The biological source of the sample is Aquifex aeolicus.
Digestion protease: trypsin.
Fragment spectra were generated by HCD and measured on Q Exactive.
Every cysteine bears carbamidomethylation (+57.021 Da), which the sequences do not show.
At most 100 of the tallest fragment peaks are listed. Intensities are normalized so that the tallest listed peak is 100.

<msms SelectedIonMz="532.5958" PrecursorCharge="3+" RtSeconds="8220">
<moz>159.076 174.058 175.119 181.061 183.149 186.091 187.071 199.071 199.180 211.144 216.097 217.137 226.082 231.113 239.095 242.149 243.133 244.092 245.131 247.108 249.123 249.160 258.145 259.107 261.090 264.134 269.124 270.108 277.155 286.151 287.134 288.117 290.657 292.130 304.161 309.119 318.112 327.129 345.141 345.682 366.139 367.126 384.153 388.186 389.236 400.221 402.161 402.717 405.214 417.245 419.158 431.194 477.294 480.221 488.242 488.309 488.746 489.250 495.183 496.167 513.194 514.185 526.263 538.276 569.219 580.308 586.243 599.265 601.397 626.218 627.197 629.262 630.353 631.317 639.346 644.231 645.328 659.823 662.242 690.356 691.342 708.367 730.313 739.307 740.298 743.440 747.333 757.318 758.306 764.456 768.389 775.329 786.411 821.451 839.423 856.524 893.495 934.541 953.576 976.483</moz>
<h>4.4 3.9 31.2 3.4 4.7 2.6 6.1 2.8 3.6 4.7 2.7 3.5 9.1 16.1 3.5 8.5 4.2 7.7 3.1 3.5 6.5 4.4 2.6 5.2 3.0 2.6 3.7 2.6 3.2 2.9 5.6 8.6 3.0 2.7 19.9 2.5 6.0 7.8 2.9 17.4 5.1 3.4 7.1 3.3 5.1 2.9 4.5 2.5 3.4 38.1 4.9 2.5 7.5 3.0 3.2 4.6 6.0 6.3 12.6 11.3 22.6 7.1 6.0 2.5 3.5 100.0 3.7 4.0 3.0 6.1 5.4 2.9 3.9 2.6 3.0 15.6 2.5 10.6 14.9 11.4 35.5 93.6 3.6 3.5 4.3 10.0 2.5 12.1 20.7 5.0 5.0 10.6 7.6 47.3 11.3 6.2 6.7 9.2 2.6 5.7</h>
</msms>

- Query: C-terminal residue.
  That is arginine (R).

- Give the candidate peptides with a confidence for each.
  ENTGEMLLQYLER
Match probability: 99%

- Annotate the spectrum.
  175.12 = y1 | 304.16 = y2 | 417.25 = y3 | 580.31 = y4 | 290.66 = y4++ | 708.37 = y5 | 821.45 = y6 | 934.54 = y7 | 244.09 = b2 | 345.14 = b3 | 402.16 = b4 | 662.24 = b6 | 775.33 = b7 | 286.15 = y2-H2O | 287.13 = y2-NH3 | 400.22 = y3-NH3 | 690.36 = y5-H2O | 691.34 = y5-NH3 | 345.68 = y5-H2O++ | 402.72 = y6-NH3++ | 226.08 = b2-H2O | 327.13 = b3-H2O | 384.15 = b4-H2O | 513.19 = b5-H2O | 644.23 = b6-H2O | 757.32 = b7-H2O | 758.31 = b7-NH3 | 216.10 = a2 | 747.33 = a7 | 159.08 = int TG | 187.07 = int GE | 217.14 = int ML-CO | 242.15 = int LQ | 243.13 = int LE | 245.13 = int ML | 249.16 = int YL-CO | 261.09 = int EM | 264.13 = int QY-CO | 270.11 = int TGE-H2O | 277.16 = int YL | 288.12 = int TGE | 292.13 = int QY | 318.11 = int GEM | 405.21 = int LQY | 419.16 = int TGEM | 431.19 = int GEML

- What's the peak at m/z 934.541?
  The ion observed at m/z 934.541 is y7. It represents the last 7 residues (LLQYLER), charge 1+.

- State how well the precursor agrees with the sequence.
  Computed m/z 532.5960, giving -0.3 ppm error.

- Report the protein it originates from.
  Small ribosomal subunit protein uS4 (rpsD, O66484), residues 86 to 98.